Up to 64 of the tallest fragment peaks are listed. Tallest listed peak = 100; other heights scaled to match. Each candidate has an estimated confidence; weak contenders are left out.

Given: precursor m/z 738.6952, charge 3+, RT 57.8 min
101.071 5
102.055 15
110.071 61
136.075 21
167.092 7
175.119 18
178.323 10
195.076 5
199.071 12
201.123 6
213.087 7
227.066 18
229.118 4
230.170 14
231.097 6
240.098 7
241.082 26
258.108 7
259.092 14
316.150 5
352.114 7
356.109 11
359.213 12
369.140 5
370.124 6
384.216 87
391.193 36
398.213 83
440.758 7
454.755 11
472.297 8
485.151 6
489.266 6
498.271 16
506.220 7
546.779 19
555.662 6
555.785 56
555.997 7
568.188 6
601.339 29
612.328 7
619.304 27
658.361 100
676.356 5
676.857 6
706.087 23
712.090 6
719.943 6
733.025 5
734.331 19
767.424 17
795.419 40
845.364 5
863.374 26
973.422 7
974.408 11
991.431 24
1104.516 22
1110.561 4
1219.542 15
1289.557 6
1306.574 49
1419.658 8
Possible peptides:
#1 [+229.1629]-ELEGHISDLQEDLDSER | high
Mods: a TMT 6/10/11-plex tag on the N-terminus | Elemental formula: C89[13C]4H149N24[15N]O37 | Calculated monoisotopic mass: 2213.0651 Da | Error: -0.6 ppm | Precursor neutral mass: 2213.064 Da | Order taken from the database: S15-E16
Fragment ions: Imm-Q (101.071) | Imm-E (102.055) | Imm-H (110.071) | y1+ (175.119) | internal-IS (201.123) | internal-DL (229.118) | intact tag (230.170) | internal-QE-H2O (240.098) | internal-QE (258.108) | internal-ISD (316.150) | b1+ (359.213) | y3+ (391.193) | b5++ (398.213) | b6++ (454.755) | b2+ (472.297) | b7-H2O++ (489.266) | b7++ (498.271) | y4+ (506.220) | b8-H2O++ (546.779) | b8++ (555.785) | b3+ (601.339) | b9++ (612.328) | y5+ (619.304) | b4+ (658.361) | b10++ (676.356) | b10++ isotope (676.857) | precursor-NH3+++ (733.025) | y6+ (734.331) | a5+ (767.424) | b5+ (795.419) | y7-H2O+ (845.364) | y7+ (863.374) | y8-H2O+ (973.422) | y8-NH3+ (974.408) | y8+ (991.431) | y9+ (1104.516) | b8+ (1110.561) | y10+ (1219.542) | y11-NH3+ (1289.557) | y11+ (1306.574) | y12+ (1419.658)

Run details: Material from Mus musculus was analysed. Conditions of this sample: strain: C57BL/6J; material: quadriceps muscle; extract: TiO2 phosphopeptide enrichment (acetyl-lysine flow-through); sex: female; mixed groups: young, aged, aged + Corylin, pooled reference. Protease: trypsin. Analysis was carried out on Orbitrap Fusion Lumos.